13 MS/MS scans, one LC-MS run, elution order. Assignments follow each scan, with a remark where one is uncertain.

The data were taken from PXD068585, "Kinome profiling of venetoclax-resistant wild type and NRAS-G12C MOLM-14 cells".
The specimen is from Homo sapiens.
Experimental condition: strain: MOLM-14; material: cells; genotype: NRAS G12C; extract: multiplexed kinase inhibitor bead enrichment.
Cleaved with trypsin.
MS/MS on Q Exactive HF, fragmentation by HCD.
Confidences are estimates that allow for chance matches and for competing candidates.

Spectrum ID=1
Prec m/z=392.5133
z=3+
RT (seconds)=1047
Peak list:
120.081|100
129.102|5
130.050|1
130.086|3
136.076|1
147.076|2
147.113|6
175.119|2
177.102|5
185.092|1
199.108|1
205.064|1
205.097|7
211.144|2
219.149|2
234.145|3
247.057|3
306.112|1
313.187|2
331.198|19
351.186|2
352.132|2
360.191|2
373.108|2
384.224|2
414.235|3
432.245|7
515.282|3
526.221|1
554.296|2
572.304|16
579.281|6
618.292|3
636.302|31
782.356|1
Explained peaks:
175.119	y1
782.356	y7
219.149	a2
185.092	int(SP)
120.081	imm(F)
Rank 1: VFM(ox)HDNSPGR
Estimated probability: 60%
Further peaks fit a co-eluting peptide: FGM(ox)TPSK (2+), giving y1 147.113, b2 205.097, y2 234.145, y3 331.198, b3 352.132, y4 432.245, y5 579.281, y6 636.302

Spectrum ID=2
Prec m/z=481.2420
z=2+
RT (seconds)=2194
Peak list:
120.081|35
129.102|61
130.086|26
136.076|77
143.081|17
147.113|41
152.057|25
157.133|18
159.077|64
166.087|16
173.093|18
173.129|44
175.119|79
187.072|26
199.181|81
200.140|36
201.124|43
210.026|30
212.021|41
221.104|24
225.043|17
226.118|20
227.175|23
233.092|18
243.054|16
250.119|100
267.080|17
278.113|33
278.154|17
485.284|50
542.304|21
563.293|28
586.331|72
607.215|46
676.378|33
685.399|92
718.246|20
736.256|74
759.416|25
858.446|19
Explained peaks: no ion series assigned
Rank 1: unknown

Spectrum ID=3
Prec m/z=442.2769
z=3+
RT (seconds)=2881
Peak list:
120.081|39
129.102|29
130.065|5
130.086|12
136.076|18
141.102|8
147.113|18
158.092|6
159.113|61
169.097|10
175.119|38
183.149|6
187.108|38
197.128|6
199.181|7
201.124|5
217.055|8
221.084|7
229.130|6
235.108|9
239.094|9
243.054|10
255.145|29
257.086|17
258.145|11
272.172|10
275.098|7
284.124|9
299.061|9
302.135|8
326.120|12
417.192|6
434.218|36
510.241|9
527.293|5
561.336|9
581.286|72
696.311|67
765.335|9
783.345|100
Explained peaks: no ion series assigned
Rank 1: none found
Several fragments fit a peptide of similar m/z: VSDFGMAR (2+), giving y1 175.119, b2 187.108, b3 302.135, y4 434.218, y5 581.286, y6 696.311, y7 783.345

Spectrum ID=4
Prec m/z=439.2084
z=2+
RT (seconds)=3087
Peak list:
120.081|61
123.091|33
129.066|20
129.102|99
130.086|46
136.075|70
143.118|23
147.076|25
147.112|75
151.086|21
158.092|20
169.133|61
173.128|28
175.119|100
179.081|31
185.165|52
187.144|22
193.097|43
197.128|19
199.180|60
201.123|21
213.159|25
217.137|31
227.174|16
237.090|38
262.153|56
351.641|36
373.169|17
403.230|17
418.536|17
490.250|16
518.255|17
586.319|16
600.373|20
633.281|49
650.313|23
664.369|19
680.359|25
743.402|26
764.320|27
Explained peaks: no ion series assigned
Rank 1: none found

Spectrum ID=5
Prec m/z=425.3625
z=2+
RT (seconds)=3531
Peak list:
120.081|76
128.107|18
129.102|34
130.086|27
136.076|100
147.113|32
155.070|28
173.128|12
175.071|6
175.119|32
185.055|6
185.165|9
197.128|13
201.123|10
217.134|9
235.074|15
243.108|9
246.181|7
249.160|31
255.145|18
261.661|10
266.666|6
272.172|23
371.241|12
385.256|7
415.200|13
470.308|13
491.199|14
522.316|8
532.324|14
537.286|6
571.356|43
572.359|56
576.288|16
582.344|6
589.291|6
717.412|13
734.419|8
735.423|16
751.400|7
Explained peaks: no ion series assigned
Rank 1: not identified

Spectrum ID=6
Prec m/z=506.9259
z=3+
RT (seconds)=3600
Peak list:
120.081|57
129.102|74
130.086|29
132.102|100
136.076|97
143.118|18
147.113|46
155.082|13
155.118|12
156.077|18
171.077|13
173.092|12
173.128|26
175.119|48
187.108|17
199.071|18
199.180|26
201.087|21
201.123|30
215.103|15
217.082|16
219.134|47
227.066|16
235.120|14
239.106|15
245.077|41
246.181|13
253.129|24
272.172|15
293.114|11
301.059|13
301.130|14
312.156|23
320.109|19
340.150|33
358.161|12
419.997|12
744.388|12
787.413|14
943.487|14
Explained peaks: no ion series assigned
Rank 1: unidentified

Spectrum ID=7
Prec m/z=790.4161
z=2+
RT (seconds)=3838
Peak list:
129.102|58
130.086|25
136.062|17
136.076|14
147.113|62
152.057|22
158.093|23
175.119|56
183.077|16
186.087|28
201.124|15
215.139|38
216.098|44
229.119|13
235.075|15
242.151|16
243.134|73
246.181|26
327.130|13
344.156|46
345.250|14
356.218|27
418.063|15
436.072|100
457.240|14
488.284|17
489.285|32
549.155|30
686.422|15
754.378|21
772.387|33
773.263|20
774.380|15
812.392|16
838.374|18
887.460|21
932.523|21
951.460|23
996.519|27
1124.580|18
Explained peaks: no ion series assigned
Rank 1: unassigned

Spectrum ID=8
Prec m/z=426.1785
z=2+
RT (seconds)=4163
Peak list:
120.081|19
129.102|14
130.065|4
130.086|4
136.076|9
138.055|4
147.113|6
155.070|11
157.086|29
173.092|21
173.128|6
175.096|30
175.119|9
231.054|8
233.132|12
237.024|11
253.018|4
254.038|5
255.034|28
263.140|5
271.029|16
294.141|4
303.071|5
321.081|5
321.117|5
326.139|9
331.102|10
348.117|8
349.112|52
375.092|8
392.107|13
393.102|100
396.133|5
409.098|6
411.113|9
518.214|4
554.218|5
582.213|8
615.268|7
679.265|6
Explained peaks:
173.092	y2
396.133	b3
582.213	b4
679.265	b5
518.214	b4-CH4SO
615.268	b5-CH4SO
554.218	a4
Rank 1: (pyro)-QM(ox)HWPPG
Estimated probability: 90%
Calculated mass: 850.3432 Da
Precursor mass error: -0.9 ppm
Backbone bonds with an ion: 3 of 6
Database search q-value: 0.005
Protein match: Adenosine 5'-monophosphoramidase HINT1 (HINT1, P49773)
Residues the ladder does not order: Q1-H3, P6-G7

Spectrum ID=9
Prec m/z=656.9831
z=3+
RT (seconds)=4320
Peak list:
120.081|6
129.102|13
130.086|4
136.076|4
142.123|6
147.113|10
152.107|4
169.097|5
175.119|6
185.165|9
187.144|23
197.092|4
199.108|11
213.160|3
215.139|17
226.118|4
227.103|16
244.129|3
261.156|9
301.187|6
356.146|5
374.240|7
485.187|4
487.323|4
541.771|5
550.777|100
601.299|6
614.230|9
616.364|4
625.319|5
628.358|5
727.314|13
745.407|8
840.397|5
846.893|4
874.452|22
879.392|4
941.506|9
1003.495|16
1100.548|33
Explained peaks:
175.119	y1
941.506	y9
213.160	b2
185.165	a2
Rank 1: VLTEDEM(ox)GHPEIGDAIAR
Estimated probability: 40%
Lower-ranked matches: YM(ox)EENDQLKKGAAVDGGK 20%
Further peaks fit a co-eluting peptide: LTPEEEEILNK (2+), giving y1 147.113, b2 215.139, y2 261.156, y3 374.240, y4 487.323, y5 616.364, y6 745.407, y7 874.452, y8 1003.495, y9 1100.548

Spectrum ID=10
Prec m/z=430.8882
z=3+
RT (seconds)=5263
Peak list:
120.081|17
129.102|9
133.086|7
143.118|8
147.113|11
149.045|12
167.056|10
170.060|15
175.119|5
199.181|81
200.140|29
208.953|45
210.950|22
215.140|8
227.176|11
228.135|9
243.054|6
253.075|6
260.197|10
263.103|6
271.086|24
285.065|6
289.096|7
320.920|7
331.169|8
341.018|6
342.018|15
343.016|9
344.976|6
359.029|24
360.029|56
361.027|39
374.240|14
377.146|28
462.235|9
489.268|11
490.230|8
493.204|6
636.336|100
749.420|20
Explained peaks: no ion series assigned
Rank 1: none found

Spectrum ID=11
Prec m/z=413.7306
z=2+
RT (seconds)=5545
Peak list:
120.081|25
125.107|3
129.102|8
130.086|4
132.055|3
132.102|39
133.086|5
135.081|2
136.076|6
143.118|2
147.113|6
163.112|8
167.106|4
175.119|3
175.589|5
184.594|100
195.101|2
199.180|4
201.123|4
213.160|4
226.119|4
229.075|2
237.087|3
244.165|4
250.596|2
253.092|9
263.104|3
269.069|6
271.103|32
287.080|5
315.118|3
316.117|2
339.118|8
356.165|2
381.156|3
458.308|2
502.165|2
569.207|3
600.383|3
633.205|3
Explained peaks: no ion series assigned
Rank 1: unknown

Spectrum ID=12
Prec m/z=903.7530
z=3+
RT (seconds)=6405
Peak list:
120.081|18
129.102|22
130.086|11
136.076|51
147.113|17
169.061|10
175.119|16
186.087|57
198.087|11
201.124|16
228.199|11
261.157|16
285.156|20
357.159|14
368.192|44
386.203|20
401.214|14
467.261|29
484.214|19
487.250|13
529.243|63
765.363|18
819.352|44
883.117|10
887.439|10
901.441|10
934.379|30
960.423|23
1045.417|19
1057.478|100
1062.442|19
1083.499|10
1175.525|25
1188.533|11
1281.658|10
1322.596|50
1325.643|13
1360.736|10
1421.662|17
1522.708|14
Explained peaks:
147.113	y1
261.157	y2
487.250	y4
960.423	y9
1057.478	y10
529.243	y10(2+)
901.441	b8
129.102	y1-H2O
130.086	y1-NH3
136.076	imm(Y)
Rank 1: TLM(ox)TPVQNLEQSYMPPDSSSPENK
Estimated probability: 85%
Calculated mass: 2708.2309 Da
Precursor mass error: +2.3 ppm
Backbone bonds with an ion: 6 of 23
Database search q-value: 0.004
Protein match: Interleukin-1 receptor-associated kinase 4 (IRAK4, Q9NWZ3)
Residues the ladder does not order: T1-N8, L9-M14, P16-S20, P21-E22
Further peaks fit a co-eluting peptide: ANVTVFLQDPDEEMAK (2+), giving b2 186.087, b3 285.156, b4 386.203, y7 819.352, y8 934.379, y9 1062.442, y10 1175.525, y11 1322.596, y12 1421.662, y13 1522.708

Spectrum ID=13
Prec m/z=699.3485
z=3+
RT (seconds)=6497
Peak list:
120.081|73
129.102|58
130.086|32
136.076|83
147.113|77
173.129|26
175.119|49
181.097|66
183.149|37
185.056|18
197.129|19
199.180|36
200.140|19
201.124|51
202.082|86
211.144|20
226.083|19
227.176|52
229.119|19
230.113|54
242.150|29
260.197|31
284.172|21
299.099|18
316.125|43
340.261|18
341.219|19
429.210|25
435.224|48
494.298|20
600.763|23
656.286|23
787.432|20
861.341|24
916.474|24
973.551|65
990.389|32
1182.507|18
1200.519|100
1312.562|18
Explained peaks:
147.113	y1
284.172	y2
861.341	y7
990.389	y8
1200.519	y10
600.763	y10(2+)
202.082	b2
316.125	b3
429.210	b4
129.102	y1-H2O
130.086	y1-NH3
1182.507	y10-H2O
656.286	y11-NH3(2+)
185.056	b2-NH3
299.099	b3-NH3
340.261	int(ILL)
341.219	int(NIL)
Rank 1: SNNILLLQPIESDDMEHK
Estimated probability: 90%
Calculated mass: 2095.0256 Da
Precursor mass error: -0.9 ppm
Backbone bonds with an ion: 8 of 17
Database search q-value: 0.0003
Protein match: Mitogen-activated protein kinase kinase kinase 11 (MAP3K11, Q16584)
Residues the ladder does not order: S1-N2, L5-Q8, P9-I10, S12-E16